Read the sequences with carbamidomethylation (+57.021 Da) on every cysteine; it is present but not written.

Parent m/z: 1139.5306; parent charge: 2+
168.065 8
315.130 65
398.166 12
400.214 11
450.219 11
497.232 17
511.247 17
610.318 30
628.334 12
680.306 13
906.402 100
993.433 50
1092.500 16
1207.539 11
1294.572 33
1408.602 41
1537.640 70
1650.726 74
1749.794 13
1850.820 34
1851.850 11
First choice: AAGDITVIENSDVSPETESSEK 0.99
Elemental formula: C93H152N24O42
Calculated mass: 2277.0496 Da
Precursor mass error: -1.3 ppm
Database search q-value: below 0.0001
Protein: Kinectin 1 (KTN1, A0A1D5R536)
Species: Macaca mulatta
Neutral mass: 2277.047 Da
Residues whose order the peaks leave open: A1-D4, P15-E16, T17-E18, S19-K22
Fragment ions: 450.219 y4+ | 680.306 y6+ | 906.402 y8+ | 993.433 y9+ | 1092.500 y10+ | 1207.539 y11+ | 1294.572 y12+ | 1408.602 y13+ | 1537.640 y14+ | 1650.726 y15+ | 1749.794 y16+ | 1850.820 y17+ | 315.130 b4+ | 628.334 b7+ | 511.247 b6-H2O+ | 610.318 b7-H2O+

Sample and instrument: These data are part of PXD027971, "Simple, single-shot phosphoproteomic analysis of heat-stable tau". Species in the dataset: Macaca mulatta and Rattus norvegicus. The sample: material: dorsolateral prefrontal cortex; time: 19.5 years of age; age group: aged, low tau phosphorylation; extract: heat-stable fraction, total lysate (unenriched). The digesting enzyme was trypsin. Acquisition instrument: Q Exactive.